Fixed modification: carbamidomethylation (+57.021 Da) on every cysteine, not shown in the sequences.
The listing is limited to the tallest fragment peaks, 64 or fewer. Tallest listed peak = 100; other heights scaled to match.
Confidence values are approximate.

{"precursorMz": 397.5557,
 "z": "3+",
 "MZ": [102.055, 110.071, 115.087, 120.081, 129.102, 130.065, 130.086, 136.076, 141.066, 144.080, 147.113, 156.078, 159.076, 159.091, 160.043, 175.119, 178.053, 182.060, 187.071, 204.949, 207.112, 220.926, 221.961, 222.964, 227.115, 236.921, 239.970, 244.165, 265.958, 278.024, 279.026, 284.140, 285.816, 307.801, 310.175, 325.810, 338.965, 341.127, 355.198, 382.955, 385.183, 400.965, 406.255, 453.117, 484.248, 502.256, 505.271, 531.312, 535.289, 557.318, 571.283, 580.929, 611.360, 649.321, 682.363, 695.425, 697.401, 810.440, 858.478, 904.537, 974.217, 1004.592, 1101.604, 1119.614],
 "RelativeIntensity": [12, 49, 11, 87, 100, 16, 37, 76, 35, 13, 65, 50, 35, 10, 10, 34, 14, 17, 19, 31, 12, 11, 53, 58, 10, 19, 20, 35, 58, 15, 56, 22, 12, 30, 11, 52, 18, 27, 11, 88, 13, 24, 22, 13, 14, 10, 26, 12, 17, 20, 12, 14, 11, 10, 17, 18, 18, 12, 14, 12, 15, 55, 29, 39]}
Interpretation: ADTIRVPAGYK
Estimated probability: 99%
Mass error: -0.2 ppm
Share of listed intensity explained: 27%
Backbone bonds with an ion: 5 of 10
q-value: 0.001
Stretches of unproven order: T3-V6, P7-G9
Marked peaks: 129.102 y1-H2O | 130.086 y1-NH3 | 136.076 imm Y | 147.113 y1 | 159.076 a2 | 187.071 b2 | 310.175 y2 | 535.289 y5 | 1004.592 y9 | 1101.604 y10-H2O | 1119.614 y10

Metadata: Digestion of the proteins employed trypsin. The software merged each recognised isotope cluster into one peak at charge 1.